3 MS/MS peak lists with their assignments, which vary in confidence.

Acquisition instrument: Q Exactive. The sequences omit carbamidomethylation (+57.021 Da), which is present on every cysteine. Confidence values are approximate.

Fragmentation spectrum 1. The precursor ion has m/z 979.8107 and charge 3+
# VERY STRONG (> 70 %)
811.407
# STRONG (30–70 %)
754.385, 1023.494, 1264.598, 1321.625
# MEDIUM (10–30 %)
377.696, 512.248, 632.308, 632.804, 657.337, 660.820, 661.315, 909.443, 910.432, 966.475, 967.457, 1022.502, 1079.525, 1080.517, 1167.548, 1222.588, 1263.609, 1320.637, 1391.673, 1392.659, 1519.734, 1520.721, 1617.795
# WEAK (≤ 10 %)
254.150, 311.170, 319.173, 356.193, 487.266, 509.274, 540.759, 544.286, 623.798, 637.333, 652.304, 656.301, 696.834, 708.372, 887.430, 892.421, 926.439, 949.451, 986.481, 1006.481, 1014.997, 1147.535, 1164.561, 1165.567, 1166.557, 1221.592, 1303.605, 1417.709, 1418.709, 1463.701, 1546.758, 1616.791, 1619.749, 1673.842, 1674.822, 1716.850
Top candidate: no confident match

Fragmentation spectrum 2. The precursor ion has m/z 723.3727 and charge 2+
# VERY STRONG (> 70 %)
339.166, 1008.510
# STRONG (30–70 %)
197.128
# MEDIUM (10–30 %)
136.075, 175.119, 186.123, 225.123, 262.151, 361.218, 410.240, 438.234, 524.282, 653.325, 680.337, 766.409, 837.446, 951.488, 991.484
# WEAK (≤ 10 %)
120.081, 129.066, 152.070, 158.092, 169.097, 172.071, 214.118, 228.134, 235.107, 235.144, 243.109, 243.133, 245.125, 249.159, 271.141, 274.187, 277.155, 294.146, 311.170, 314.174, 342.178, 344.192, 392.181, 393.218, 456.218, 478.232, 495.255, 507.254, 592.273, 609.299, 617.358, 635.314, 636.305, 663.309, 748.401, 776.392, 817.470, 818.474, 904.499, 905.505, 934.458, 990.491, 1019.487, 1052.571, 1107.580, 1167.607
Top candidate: [Ammonia-loss]-QINVGNALEYVSR
Match probability: 99%
Error: -0.1 ppm
Order not shown by the fragments: Q1-I2
Labelled peaks: 136.075 imm(Y) | 158.092 y1-NH3 | 172.071 internal GN | 175.119 y1 | 186.123 internal NV-CO | 197.128 a2 | 214.118 internal NV | 225.123 b2 | 228.134 internal IN | 243.109 internal GNA | 243.133 internal LE | 245.125 y2-NH3 | 262.151 y2 | 271.141 internal NVG | 311.170 a3 | 314.174 internal ALE | 339.166 b3 | 342.178 internal VGNA | 344.192 y3-NH3 | 361.218 y3 | 392.181 internal EYV | 410.240 a4 | 438.234 b4 | 478.232 b5-NH3 | 495.255 b5 | 507.254 y4-NH3 | 524.282 y4 | 592.273 b6-NH3 | 609.299 b6 | 635.314 y5-H2O | 653.325 y5 | 663.309 b7-NH3 | 680.337 b7 | 748.401 y6-H2O | 766.409 y6 | 776.392 b8-NH3 | 837.446 y7 | 934.458 y8-NH3 | 951.488 y8 | 990.491 y9-H2O | 991.484 y9-NH3 | 1008.510 y9 | 1107.580 y10

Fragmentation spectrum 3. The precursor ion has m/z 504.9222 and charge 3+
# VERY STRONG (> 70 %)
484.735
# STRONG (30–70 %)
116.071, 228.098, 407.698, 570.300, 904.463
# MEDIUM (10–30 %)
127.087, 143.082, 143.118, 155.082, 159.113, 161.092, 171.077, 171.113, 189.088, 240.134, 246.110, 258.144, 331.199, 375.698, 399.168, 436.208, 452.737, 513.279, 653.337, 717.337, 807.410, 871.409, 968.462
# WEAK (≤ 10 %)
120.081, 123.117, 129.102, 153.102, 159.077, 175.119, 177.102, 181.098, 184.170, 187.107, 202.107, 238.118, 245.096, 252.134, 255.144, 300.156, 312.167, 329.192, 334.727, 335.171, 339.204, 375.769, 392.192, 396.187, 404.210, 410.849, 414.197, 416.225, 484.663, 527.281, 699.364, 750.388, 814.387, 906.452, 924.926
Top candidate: STGISVPGPM[Oxidation]GPSGPR
Match probability: 99%
Error: +3.0 ppm
Order not shown by the fragments: S1-T2, I4-V6, G14-P15
Labelled peaks: 127.087 internal PG-CO | 143.118 internal GI-CO | 155.082 internal PG | 159.077 internal TG | 159.113 internal SV-CO | 161.092 a2 | 171.077 b2-H2O | 171.113 internal GI | 175.119 y1 | 187.107 internal SV | 189.088 b2 | 228.098 b3-H2O | 240.134 internal GIS-H2O | 245.096 internal PM[Oxidation] | 246.110 b3 | 252.134 internal PGP | 255.144 y2-NH3 | 258.144 internal GIS | 312.167 y3-NH3 | 329.192 y3 | 375.698 y8-CH4SO^2 | 399.168 internal PGPM[Oxidation] | 404.210 y9-CH4SO^2 | 407.698 y8^2 | 416.225 y4 | 436.208 y9^2 | 452.737 y10-CH4SO^2 | 484.735 y10^2 | 513.279 y5 | 527.281 b6-H2O | 570.300 y6 | 653.337 y7-CH4SO | 699.364 b8 | 717.337 y7 | 750.388 y8-CH4SO | 807.410 y9-CH4SO | 814.387 y8 | 871.409 y9 | 904.463 y10-CH4SO | 968.462 y10